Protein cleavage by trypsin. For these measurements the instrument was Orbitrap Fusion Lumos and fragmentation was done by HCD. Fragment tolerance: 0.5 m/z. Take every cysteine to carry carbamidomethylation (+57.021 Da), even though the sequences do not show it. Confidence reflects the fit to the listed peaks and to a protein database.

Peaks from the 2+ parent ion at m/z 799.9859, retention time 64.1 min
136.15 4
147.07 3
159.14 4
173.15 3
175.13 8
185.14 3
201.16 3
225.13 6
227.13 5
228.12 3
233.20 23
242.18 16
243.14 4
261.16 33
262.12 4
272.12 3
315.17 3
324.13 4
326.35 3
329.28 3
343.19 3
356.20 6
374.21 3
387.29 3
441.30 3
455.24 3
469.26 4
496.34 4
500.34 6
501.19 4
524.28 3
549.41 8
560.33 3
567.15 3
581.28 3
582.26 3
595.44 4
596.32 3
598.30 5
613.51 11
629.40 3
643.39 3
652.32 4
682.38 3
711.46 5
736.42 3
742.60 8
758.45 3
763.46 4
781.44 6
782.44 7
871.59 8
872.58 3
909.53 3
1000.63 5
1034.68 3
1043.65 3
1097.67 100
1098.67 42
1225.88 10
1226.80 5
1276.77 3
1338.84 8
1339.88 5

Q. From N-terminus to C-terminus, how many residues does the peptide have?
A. The peptide has 13 residues.

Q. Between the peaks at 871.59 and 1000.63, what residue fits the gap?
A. Gap: 129.04 | Match: glutamate (E) | Residue mass: 129.04

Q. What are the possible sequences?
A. IFLKPEEIELLVR
Estimated confidence: 0.99
Next best: none in contention

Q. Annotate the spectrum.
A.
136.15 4 unassigned
147.07 3 unassigned
159.14 4 unassigned
173.15 3 unassigned
175.13 8 y1
185.14 3 unassigned
201.16 3 unassigned
225.13 6 unassigned
227.13 5 unassigned
228.12 3 unassigned
233.20 23 a2
242.18 16 unassigned
243.14 4 unassigned
261.16 33 b2
262.12 4 unassigned
272.12 3 unassigned
315.17 3 unassigned
324.13 4 unassigned
326.35 3 unassigned
329.28 3 unassigned
343.19 3 unassigned
356.20 6 b3-H2O
374.21 3 b3
387.29 3 y3
441.30 3 unassigned
455.24 3 unassigned
469.26 4 unassigned
496.34 4 unassigned
500.34 6 y4
501.19 4 unassigned
524.28 3 unassigned
549.41 8 y9²⁺
560.33 3 unassigned
567.15 3 unassigned
581.28 3 unassigned
582.26 3 unassigned
595.44 4 unassigned
596.32 3 unassigned
598.30 5 unassigned
613.51 11 y10²⁺
629.40 3 y5
643.39 3 unassigned
652.32 4 unassigned
682.38 3 unassigned
711.46 5 b6-NH3
736.42 3 unassigned
742.60 8 y6
758.45 3 unassigned
763.46 4 unassigned
781.44 6 unassigned
782.44 7 unassigned
871.59 8 y7
872.58 3 y7 isotope
909.53 3 unassigned
1000.63 5 y8
1034.68 3 unassigned
1043.65 3 unassigned
1097.67 100 y9
1098.67 42 y9 isotope
1225.88 10 y10
1226.80 5 y10 isotope
1276.77 3 unassigned
1338.84 8 y11
1339.88 5 y11 isotope

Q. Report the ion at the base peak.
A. The peak at m/z 1097.67 is assigned to y9, which represents the last 9 residues (PEEIELLVR), charge 1+.